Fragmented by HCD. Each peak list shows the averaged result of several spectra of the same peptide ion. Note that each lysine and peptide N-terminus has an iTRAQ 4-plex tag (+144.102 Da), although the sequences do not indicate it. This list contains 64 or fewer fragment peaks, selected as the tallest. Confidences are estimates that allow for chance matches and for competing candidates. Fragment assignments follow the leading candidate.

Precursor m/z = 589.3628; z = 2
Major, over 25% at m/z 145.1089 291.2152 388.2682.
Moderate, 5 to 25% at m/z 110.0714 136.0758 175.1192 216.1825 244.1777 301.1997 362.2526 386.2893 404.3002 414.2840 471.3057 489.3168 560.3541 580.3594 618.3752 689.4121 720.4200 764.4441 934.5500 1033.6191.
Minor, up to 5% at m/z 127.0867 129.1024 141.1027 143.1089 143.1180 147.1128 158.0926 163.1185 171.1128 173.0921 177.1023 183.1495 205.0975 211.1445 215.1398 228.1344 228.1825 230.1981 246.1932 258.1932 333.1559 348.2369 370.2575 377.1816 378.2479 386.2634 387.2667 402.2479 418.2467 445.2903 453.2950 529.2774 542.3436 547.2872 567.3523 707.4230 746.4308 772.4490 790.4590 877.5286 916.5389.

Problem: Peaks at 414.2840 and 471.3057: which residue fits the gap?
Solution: A residue mass of 57.0215, that of glycine (G), matches the observed gap of 57.0217.

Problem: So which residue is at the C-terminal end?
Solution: K, that is, lysine.

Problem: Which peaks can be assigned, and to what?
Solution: int. GL-CO (143.1180), tag ion (145.1089), int. GL (171.1128), int. AT (173.0921), int. GF-CO (177.1023), int. GF (205.0975), a1 (216.1825), int. GLG (228.1344), b1 (244.1777), y1 (291.2152), b2 (301.1997), y2-H2O (370.2575), int. GFAT (377.1816), a3 (386.2893), y2 (388.2682), b3 (414.2840), b4-H2O (453.2950), b4 (471.3057), y3 (489.3168), y4-H2O (542.3436), y4 (560.3541), precursor-H2O(2+) (580.3594), b5 (618.3752), b6 (689.4121), y5 (707.4230), y6-H2O (746.4308), y6 (764.4441), b7-H2O (772.4490), b7 (790.4590), y7 (877.5286), y8-H2O (916.5389), y8 (934.5500)

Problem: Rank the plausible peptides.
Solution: VGLGFATPK
Match confidence: near certain

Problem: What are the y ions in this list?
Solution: y1, y2, y3, y4, y5, y6, y7 and y8.

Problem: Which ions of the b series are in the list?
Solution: b1, b2, b3, b4, b5, b6 and b7.

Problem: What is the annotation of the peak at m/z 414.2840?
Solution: m/z 414.2840 is assigned as b3, that is, the first 3 residues (VGL), charge 1+.